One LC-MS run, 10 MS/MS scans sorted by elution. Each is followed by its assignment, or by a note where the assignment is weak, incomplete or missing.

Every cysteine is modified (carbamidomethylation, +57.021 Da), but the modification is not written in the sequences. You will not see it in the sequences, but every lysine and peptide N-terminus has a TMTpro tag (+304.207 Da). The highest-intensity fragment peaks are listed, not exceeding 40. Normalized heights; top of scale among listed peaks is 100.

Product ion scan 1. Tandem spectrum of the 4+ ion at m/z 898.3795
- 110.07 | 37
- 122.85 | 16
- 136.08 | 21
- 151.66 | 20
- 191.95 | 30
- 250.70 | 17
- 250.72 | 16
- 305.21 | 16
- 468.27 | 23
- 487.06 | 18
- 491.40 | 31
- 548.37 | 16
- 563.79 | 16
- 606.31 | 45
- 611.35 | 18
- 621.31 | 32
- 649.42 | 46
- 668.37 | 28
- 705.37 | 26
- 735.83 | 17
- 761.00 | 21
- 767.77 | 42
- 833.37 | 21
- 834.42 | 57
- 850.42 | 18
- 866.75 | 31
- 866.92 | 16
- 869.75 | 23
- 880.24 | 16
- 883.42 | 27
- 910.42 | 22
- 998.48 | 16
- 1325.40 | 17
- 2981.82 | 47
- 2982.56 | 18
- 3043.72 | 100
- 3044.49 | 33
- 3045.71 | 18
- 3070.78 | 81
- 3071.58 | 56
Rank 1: DADVEY(ph)DSESSSSGLGHSSDDSSSHGCK [very weak]; or DADVEYDS(ph)ESSSSGLGHSSDDSSSHGCK [very weak]; or DADVEYDSESS(ph)SSGLGHSSDDSSSHGCK [very weak]; or DADVEYDSES(ph)SSSGLGHSSDDSSSHGCK [very weak]
The site of the modification is ambiguous.
Identified fragments, assuming the first: 611.35 = y2 | 668.37 = y3 | 735.83 = y11(2+) | 606.31 = b3 | 705.37 = b4 | 834.42 = b5 | 110.07 = immonium H | 136.08 = immonium Y | 305.21 = tag ion

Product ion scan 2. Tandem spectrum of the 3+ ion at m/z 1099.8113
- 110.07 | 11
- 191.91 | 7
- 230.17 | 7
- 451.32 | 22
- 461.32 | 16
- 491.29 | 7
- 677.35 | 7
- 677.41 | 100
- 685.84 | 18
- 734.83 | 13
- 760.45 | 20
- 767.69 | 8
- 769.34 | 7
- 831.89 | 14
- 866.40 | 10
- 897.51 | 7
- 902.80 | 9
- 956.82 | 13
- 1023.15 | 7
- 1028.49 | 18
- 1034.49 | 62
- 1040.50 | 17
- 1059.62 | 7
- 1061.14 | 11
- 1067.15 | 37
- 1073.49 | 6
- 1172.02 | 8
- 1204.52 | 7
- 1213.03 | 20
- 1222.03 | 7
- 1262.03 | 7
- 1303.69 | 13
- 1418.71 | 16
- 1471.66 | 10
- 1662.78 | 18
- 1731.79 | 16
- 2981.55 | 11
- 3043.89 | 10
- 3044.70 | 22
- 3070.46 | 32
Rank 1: RPSTAIEEDDEDS(ph)PSECHT(ph)PEK [strong]
Identified fragments: 451.32 = y1 | 677.41 = y3 | 734.83 = y9(2+) | 461.32 = b1 | 1059.62 = b7 | 1303.69 = b9 | 1418.71 = b10 | 1662.78 = b12 | 831.89 = b12(2+) | 760.45 = y4-H3PO4 | 897.51 = y5-H3PO4 | 685.84 = y9-H3PO4(2+) | 769.34 = y10-H3PO4(2+) | 1731.79 = b13-H3PO4 | 866.40 = b13-H3PO4(2+) | 1262.03 = b19-H3PO4(2+) | 1067.15 = parent-H3PO4(3+) | 110.07 = immonium H

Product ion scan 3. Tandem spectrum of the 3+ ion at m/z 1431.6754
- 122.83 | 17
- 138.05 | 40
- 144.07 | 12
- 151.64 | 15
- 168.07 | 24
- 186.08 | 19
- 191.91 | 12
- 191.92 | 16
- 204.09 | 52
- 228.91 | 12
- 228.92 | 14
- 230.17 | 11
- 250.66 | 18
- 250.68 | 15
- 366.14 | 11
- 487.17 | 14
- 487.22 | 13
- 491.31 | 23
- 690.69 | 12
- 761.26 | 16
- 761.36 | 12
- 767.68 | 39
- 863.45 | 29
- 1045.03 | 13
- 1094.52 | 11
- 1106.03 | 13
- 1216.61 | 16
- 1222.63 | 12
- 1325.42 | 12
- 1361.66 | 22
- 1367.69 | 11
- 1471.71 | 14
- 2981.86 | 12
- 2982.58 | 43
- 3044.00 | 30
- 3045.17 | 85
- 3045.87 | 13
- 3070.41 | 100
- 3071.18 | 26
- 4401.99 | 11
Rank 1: AQEETPQQPEAAAAVTT(ph)PVT(ph)PAGHSHPETNSNEK [very weak]; or AQEETPQQPEAAAAVTT(ph)PVTPAGHS(ph)HPETNSNEK [very weak]; or AQEETPQQPEAAAAVTTPVT(ph)PAGHS(ph)HPETNSNEK [very weak]; or AQEETPQQPEAAAAVT(ph)T(ph)PVTPAGHSHPETNSNEK [very weak]
The site of the modification is ambiguous.
Identified fragments, assuming the first: 1222.63 = y8 | 863.45 = b5 | 1216.61 = b8 | 3070.41 = b27-H3PO4

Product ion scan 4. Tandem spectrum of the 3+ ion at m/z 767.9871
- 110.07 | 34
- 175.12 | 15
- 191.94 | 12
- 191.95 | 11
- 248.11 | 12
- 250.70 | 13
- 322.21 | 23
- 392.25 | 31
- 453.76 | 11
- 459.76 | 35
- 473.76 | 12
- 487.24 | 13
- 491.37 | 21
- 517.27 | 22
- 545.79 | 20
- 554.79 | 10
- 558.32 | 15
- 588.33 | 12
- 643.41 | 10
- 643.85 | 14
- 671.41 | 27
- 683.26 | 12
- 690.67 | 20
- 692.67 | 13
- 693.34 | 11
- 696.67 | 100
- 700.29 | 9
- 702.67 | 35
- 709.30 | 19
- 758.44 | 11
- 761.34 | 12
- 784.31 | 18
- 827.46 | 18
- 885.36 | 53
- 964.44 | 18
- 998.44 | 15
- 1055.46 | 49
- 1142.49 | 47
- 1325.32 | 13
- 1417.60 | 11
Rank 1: SPS(ph)LSS(ph)HSGLTTTCCSR [moderate]; or SPSLS(ph)S(ph)HSGLTTTCCSR [very weak]
The site of the modification is ambiguous.
Identified fragments, assuming the first: 175.12 = y1 | 683.26 = y5 | 784.31 = y6 | 885.36 = y7 | 998.44 = y8 | 1055.46 = y9 | 1142.49 = y10 | 392.25 = b1 | 1417.60 = b10 | 709.30 = b10(2+) | 558.32 = b3-H3PO4 | 671.41 = b4-H3PO4 | 758.44 = b5-H3PO4 | 110.07 = immonium H

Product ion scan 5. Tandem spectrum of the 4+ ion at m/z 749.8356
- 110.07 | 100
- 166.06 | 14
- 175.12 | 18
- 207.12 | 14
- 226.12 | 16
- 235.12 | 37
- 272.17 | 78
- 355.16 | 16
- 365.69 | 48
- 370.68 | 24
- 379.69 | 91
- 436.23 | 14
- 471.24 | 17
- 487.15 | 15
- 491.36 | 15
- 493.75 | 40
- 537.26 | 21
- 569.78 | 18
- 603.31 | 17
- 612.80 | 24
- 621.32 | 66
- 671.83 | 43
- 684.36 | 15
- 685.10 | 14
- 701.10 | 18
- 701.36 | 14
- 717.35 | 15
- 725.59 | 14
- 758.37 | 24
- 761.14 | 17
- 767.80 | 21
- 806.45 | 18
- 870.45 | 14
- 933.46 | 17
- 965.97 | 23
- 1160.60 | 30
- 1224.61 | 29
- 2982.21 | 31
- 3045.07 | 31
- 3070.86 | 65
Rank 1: DGGSHIDSTVS(ph)PHPQEPM(ox)LTAS(ph)PR [moderate]; or DGGSHIDST(ph)VSPHPQEPM(ox)LTAS(ph)PR [very weak]; or DGGSHIDSTVS(ph)PHPQEPM(ox)LT(ph)ASPR [very weak]
The site of the modification is ambiguous.
Identified fragments, assuming the first: 175.12 = y1 | 272.17 = y2 | 621.32 = b4 | 758.37 = b5 | 379.69 = b5(2+) | 436.23 = b6(2+) | 493.75 = b7(2+) | 537.26 = b8(2+) | 870.45 = y8-H3PO4 | 1224.61 = y11-H3PO4 | 612.80 = y11-H3PO4(2+) | 603.31 = b4-H2O | 370.68 = b5-H2O(2+) | 671.83 = b11-H3PO4(2+) | 965.97 = b16-H3PO4(2+) | 207.12 = int PH-CO | 226.12 = int PQ | 235.12 = int PH | 355.16 = int PQE | 110.07 = immonium H

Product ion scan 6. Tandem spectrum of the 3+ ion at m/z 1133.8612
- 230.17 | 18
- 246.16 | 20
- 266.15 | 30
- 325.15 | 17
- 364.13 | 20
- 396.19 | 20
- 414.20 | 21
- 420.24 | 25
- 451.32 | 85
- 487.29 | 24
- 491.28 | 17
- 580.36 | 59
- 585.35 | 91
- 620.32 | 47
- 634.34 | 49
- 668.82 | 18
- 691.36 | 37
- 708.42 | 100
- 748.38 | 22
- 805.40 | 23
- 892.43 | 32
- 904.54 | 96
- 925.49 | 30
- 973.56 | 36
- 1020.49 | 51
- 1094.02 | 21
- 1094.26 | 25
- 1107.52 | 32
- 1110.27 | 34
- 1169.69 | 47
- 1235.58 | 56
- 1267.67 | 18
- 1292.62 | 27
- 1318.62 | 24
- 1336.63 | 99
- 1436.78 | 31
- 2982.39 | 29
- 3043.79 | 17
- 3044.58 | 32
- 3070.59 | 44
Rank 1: DAEAGGSQSQTPGSTAS(ph)SEPVS(ph)PVQEK [very weak]; or DAEAGGSQSQTPGS(ph)TASSEPVS(ph)PVQEK [very weak]; or DAEAGGSQSQTPGSTASS(ph)EPVS(ph)PVQEK [very weak]; or DAEAGGSQSQTPGST(ph)ASSEPVS(ph)PVQEK [very weak]
The site of the modification is ambiguous.
Identified fragments, assuming the first: 451.32 = y1 | 580.36 = y2 | 708.42 = y3 | 904.54 = y5 | 1267.67 = y8 | 634.34 = y8(2+) | 420.24 = b1 | 491.28 = b2 | 620.32 = b3 | 691.36 = b4 | 748.38 = b5 | 805.40 = b6 | 892.43 = b7 | 1020.49 = b8 | 1107.52 = b9 | 1235.58 = b10 | 1336.63 = b11 | 973.56 = y6-H3PO4 | 487.29 = y6-H3PO4(2+) | 1169.69 = y8-H3PO4 | 585.35 = y8-H3PO4(2+) | 1318.62 = b11-H2O | 364.13 = int PVS(ph) | 414.20 = int SQTP

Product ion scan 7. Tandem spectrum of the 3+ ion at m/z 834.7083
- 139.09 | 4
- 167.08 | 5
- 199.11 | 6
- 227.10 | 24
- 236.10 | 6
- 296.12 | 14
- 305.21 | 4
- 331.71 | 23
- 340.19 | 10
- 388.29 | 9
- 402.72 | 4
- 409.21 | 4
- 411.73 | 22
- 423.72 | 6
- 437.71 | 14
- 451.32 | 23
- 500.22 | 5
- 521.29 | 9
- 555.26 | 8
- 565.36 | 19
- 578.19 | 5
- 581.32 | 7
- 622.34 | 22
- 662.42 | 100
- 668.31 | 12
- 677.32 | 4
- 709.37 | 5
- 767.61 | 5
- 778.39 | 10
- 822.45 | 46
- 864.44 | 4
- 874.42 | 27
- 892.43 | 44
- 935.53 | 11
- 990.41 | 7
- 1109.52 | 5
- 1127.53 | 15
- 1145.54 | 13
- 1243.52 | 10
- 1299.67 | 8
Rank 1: SETSS(ph)NPSS(ph)PEICPNK [moderate]; or SETSS(ph)NPS(ph)SPEICPNK [very weak]
The site of the modification is ambiguous.
Identified fragments, assuming the first: 451.32 = y1 | 565.36 = y2 | 662.42 = y3 | 331.71 = y3(2+) | 822.45 = y4 | 411.73 = y4(2+) | 935.53 = y5 | 581.32 = y7(2+) | 521.29 = b2 | 622.34 = b3 | 709.37 = b4 | 990.41 = b6 | 778.39 = b5-H3PO4 | 892.43 = b6-H3PO4 | 1243.52 = b9-H3PO4 | 199.11 = int PE-CO | 227.10 = int PE | 340.19 = int PEI | 500.22 = int PEIC | 578.19 = int PSS(ph)PE | 305.21 = tag ion

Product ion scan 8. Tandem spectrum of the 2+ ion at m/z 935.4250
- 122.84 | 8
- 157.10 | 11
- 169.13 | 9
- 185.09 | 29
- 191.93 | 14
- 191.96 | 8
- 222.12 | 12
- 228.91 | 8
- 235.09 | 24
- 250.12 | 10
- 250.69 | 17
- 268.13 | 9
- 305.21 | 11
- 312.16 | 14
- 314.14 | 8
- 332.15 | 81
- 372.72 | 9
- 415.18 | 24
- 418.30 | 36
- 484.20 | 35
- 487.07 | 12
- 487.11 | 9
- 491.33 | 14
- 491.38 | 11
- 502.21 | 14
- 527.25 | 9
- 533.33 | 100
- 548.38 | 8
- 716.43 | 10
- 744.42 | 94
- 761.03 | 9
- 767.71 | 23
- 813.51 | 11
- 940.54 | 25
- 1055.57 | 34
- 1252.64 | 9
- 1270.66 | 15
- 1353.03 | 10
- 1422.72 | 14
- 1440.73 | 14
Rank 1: IDPNPVDSQST(ph)PSE [strong]
Identified fragments: 235.09 = y2 | 332.15 = y3 | 418.30 = b1 | 533.33 = b2 | 744.42 = b4 | 940.54 = b6 | 1055.57 = b7 | 1270.66 = b9 | 314.14 = y3-H2O | 415.18 = y4-H3PO4 | 502.21 = y5-H3PO4 | 1252.64 = b9-H2O | 1440.73 = b11-H3PO4 | 716.43 = a4 | 157.10 = int PS-CO | 185.09 = int PS | 312.16 = int PVD | 527.25 = int PVDSQ | 305.21 = tag ion

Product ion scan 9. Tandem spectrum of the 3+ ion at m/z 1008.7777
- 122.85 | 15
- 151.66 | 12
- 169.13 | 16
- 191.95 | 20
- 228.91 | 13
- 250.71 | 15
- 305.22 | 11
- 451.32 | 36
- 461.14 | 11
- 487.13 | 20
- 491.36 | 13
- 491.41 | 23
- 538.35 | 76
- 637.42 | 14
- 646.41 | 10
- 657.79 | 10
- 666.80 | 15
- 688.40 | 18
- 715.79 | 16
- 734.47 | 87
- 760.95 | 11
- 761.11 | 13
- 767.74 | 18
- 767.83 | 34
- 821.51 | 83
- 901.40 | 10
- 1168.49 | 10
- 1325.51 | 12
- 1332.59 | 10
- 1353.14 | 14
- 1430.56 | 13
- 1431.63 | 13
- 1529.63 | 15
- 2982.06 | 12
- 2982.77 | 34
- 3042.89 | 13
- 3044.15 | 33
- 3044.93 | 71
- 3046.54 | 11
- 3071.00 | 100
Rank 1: SNS(ph)LDDS(ph)TEDVQSM(ox)DVSPVSK [very weak]; or S(ph)NSLDDS(ph)TEDVQSM(ox)DVSPVSK [very weak]; or SNS(ph)LDDST(ph)EDVQSM(ox)DVSPVSK [very weak]; or S(ph)NSLDDST(ph)EDVQSM(ox)DVSPVSK [very weak]
The site of the modification is ambiguous.
Identified fragments, assuming the first: 451.32 = y1 | 538.35 = y2 | 637.42 = y3 | 734.47 = y4 | 821.51 = y5 | 901.40 = b5 | 688.40 = b4-H3PO4 | 1430.56 = b10-H3PO4 | 1529.63 = b11-H3PO4 | 305.22 = tag ion

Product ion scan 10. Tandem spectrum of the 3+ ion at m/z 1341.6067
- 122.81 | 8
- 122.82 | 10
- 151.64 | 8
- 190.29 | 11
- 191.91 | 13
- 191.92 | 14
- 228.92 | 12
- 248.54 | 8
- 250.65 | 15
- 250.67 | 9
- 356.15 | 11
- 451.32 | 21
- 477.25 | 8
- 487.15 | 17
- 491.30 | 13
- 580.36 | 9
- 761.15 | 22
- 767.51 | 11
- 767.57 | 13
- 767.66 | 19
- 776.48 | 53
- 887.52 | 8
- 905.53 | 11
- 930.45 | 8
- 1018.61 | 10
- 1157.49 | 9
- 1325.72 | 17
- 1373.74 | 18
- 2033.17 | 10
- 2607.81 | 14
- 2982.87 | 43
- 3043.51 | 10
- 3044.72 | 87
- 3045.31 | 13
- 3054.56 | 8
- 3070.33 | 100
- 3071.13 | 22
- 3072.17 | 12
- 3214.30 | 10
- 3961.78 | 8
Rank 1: GSAES(ph)PDEGITTTEGEGECEQTPEELEPVEK [strong]
Identified fragments: 451.32 = y1 | 580.36 = y2 | 776.48 = y4 | 905.53 = y5 | 1018.61 = y6 | 1373.74 = y9 | 1157.49 = b8 | 887.52 = y5-H2O | 930.45 = b7-H3PO4 | 356.15 = int PEE

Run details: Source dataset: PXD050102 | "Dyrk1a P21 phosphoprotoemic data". Sample species: Mus musculus. enzyme=trypsin. How were the spectra acquired? On Orbitrap Fusion, using HCD.